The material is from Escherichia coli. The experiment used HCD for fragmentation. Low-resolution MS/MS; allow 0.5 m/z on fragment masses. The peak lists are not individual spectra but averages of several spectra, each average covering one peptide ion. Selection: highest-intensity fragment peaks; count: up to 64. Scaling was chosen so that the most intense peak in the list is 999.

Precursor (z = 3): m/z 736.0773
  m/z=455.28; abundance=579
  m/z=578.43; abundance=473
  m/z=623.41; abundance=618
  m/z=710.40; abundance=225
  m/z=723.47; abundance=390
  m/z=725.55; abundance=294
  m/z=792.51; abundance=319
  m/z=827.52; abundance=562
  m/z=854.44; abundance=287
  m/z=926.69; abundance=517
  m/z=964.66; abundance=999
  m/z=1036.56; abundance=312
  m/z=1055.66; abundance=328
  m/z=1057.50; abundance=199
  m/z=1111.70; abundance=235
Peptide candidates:
* NQLVVSVPSGNFGDLTAGL[Label:13C(6)]LAK, 60%
* another sequence or form, 40%
Matched peaks: b4 (455.28), y6 (578.43), b6-H2O (623.41), b7-NH3 (723.47), y8 (792.51), y10 (964.66), y11 (1111.70)